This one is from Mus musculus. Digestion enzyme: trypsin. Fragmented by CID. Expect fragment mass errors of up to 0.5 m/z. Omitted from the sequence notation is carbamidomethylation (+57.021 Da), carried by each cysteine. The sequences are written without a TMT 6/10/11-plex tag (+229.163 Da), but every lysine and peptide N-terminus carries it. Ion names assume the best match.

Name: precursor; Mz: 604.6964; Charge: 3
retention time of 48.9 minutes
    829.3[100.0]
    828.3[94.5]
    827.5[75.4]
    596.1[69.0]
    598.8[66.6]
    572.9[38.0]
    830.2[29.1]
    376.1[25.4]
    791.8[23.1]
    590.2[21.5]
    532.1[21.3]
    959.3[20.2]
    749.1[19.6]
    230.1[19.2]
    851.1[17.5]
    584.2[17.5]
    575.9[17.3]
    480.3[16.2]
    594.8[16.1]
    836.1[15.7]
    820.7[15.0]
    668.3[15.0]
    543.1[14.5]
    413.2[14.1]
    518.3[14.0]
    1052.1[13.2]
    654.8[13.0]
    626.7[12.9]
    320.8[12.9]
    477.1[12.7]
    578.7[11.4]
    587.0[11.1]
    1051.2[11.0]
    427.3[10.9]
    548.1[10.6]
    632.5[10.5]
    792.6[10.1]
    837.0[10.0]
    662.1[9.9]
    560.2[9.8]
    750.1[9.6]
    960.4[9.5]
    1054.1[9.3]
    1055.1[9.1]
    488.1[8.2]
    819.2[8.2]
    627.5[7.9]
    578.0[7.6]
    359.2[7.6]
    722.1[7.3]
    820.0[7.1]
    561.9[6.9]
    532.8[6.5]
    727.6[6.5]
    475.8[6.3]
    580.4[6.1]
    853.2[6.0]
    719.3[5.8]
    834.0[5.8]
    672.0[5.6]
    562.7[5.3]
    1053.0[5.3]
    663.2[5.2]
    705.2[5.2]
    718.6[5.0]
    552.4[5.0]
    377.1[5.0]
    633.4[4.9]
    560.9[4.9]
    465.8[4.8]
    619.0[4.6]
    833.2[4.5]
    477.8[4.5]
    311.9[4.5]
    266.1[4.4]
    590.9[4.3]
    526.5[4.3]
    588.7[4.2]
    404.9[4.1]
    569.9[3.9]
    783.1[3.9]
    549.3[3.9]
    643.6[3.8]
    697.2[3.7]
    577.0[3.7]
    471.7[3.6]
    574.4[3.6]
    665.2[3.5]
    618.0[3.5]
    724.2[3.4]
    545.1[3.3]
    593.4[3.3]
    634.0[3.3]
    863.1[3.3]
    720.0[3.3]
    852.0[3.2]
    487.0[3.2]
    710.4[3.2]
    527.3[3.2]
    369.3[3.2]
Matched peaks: 376.1: y1 | 477.1: y2 | 548.1: y3 | 662.1: y4 | 749.1: y5 | 959.3: y7 | 480.3: y7²⁺ | 578.7: y9²⁺ | 626.7: y10²⁺ | 560.2: b3 | 427.3: b6²⁺ | 575.9: b9²⁺ | 668.3: b11²⁺ | 543.1: b3-NH3 | 532.1: b8²⁺ or a3 | 598.8: p-H2O³⁺ | 377.1: y1 isotope | 549.3: y3 isotope | 663.2: y4 isotope | 750.1: y5 isotope | 960.4: y7 isotope
Top candidate: SSRPPVPISNATK (near certain)
PTMs: only the fixed ones
Mass error: +0.2 ppm
Explained intensity: 26%
Cleavages seen: 8 of 12
Neutral mass: 1811.067 Da